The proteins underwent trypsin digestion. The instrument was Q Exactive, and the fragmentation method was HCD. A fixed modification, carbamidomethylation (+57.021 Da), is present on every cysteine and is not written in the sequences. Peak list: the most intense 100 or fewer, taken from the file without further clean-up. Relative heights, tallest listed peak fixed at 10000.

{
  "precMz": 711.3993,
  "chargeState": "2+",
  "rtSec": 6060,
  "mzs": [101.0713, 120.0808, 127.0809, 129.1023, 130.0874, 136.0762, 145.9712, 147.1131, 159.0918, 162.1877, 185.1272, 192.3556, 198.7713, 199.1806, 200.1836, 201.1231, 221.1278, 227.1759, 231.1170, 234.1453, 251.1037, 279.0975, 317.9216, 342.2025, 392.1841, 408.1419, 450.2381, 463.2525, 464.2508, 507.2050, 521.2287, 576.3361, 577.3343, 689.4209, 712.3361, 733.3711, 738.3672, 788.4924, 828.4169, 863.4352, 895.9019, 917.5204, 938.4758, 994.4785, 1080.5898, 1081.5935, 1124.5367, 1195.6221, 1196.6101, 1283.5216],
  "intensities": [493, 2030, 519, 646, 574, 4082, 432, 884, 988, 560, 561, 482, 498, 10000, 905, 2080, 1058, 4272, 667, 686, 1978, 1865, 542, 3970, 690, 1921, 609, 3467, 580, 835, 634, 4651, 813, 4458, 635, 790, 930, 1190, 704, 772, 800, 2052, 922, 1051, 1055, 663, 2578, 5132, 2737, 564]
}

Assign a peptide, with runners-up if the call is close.
ILDYEVILTQSK - confident, 99%

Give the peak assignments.
101.0713 is imm Q; 129.1023 is y1-H2O; 130.0874 is y1-NH3; 136.0762 is imm Y; 147.1131 is y1; 199.1806 is a2; 200.1836 is a2 isotope; 227.1759 is b2; 234.1453 is y2; 251.1037 is int(DY-CO); 279.0975 is int(DY); 342.2025 is b3; 392.1841 is int(LDY); 408.1419 is int(DYE); 463.2525 is y4; 521.2287 is int(LDYE); 576.3361 is y5; 577.3343 is y5 isotope; 689.4209 is y6; 733.3711 is b6; 788.4924 is y7; 1080.5898 is y9; 1081.5935 is y9 isotope; 1195.6221 is y10

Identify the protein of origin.
Interleukin-6 receptor subunit beta (Il6st, Q00560), residues 361 to 372.

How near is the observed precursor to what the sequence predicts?
Compared with the calculated m/z (711.3979), the error amounts to +1.9 ppm.

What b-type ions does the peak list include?
b2, b3 and b6.

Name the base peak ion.
The annotation at m/z 199.1806 is a2, which stands for the first 2 residues (IL), charge 1+, minus CO.